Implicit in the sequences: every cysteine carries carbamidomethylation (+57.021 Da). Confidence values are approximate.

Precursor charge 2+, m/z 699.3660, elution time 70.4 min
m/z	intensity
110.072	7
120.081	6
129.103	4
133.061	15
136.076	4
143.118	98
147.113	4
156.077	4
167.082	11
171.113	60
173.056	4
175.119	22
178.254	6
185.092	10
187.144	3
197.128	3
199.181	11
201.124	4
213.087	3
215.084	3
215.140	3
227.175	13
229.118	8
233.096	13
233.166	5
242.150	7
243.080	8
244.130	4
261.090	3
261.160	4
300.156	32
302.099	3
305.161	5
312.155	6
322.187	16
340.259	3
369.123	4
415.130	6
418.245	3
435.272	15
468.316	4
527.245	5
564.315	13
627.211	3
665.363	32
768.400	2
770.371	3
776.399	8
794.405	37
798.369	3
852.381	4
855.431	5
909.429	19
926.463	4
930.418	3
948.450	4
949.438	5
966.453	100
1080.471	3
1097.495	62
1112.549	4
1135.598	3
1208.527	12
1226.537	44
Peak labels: 133.06 = y1+ +N | 930.42 = y9+ | 227.18 = b2+ +LI | 340.26 = b3+ +L | 468.32 = b4+ +Q | 199.18 = a2+
Proposed peptides:
#1 LILQPVDSQDGVN, probable, 90%
PTMs: none | Molecular formula: C60H100N16O22 | Calculated monoisotopic mass: 1396.7198 Da | Mass error: -1.7 ppm | Matched intensity: 6% | Species: Moorella thermoacetica | Residues whose order the peaks leave open: P5-V12

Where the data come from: The sample was sourced from Moorella thermoacetica ATCC 39073. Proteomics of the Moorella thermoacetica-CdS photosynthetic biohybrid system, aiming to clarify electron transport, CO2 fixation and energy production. Sample conditions: strain: ATCC 39073. Proteolysis: trypsin. Instrument: Orbitrap Fusion Lumos (fragmentation by HCD).